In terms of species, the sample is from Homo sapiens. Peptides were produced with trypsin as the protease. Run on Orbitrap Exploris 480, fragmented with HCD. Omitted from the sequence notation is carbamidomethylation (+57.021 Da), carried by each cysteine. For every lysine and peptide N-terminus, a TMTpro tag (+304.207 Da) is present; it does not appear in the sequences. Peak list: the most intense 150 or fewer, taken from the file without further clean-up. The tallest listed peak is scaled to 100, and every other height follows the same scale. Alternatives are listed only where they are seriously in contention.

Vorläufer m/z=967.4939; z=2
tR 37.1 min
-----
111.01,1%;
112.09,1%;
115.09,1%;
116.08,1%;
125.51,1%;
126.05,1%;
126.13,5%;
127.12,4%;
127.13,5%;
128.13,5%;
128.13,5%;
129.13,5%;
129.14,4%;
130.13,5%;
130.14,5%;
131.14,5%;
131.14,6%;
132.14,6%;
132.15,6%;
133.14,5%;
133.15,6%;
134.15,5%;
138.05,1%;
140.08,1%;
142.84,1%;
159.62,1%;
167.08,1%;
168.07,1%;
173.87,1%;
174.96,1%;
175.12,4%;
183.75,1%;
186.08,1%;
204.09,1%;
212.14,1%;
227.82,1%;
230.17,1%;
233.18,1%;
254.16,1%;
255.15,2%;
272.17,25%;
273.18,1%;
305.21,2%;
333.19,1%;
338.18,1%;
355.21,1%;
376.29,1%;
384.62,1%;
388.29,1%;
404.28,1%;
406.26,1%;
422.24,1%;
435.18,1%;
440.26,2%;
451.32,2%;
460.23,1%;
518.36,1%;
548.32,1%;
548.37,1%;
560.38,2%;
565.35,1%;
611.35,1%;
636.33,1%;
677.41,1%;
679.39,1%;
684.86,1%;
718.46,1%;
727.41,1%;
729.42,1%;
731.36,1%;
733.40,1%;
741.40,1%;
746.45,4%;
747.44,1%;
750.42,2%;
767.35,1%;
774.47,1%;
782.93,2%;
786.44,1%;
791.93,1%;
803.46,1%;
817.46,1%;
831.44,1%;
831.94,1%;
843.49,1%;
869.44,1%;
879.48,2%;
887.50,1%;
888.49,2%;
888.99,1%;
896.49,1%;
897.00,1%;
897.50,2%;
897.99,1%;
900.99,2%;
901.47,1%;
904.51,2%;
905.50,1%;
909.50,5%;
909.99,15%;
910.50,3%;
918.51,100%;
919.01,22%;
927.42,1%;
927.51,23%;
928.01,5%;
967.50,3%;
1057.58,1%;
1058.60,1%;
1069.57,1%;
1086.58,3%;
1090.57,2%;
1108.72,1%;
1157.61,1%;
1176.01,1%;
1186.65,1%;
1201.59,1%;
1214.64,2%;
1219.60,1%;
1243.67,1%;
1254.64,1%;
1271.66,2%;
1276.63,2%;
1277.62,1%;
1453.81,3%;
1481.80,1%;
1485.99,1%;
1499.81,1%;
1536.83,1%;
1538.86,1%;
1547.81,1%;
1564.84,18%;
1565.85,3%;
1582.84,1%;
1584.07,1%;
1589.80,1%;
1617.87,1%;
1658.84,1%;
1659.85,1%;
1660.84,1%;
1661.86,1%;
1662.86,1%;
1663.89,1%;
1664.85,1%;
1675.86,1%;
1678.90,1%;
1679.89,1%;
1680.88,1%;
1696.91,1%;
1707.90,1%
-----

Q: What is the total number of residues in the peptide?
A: Its length is 16 residues.

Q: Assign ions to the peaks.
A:
- y1 +R, 175.12
- y2 +P, 272.17
- b1 +V, 404.28
- b2 +R, 560.38
- b4 +GE, 746.45
- b5 +G, 803.46
- b8 +PGE, 1086.58
- b9 +A, 1157.61
- b10 +G, 1214.64
- b11 +G, 1271.66
- b11++, 636.33
- b12++ +P, 684.86
- b13 +L, 1481.80
- b13++, 741.40
- y2-H2O, 254.16
- y2-NH3, 255.15
- y3-H3PO4, 355.21
- y3-H2O, 435.18
- y5-H3PO4, 565.35
- y7-H3PO4, 679.39
- y8-H3PO4, 750.42
- y12-H3PO4, 1090.57
- y13-H3PO4, 1219.60
- y14-H3PO4, 1276.63
- b4-NH3, 729.42
- b5-NH3, 786.44
- b11-NH3, 1254.64
- b14-H3PO4, 1564.84
- b14-H3PO4++, 782.93
- b15-H3PO4++, 831.44
- a1, 376.29
- a4, 718.46
- a8, 1058.60
- a10, 1186.65
- a11, 1243.67
- a13, 1453.81
- prec-H3PO4++, 918.51
- prec++, 967.50
- immonium R-NH3, 112.09
- cleaved tag, 305.21
- reporter ion, 126.13
- reporter ion, 127.12
- reporter ion, 127.13
- reporter ion, 128.13
- reporter ion, 128.13
- reporter ion, 129.13
- reporter ion, 129.14
- reporter ion, 130.13
- reporter ion, 130.14
- reporter ion, 131.14
- reporter ion, 131.14
- reporter ion, 132.14
- reporter ion, 132.15
- reporter ion, 133.14
- reporter ion, 133.15
- reporter ion, 134.15
- y2 isotope, 273.18
- prec-H3PO4++ isotope, 919.01
- y14-H3PO4 isotope, 1277.62
- b14-H3PO4 isotope, 1565.85

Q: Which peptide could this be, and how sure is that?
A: VRGEGPGEAGGPLT(+79.97)PR 0.99

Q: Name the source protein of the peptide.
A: ETS domain-containing transcription factor ERF (ERF, P50548), residues 513 to 528.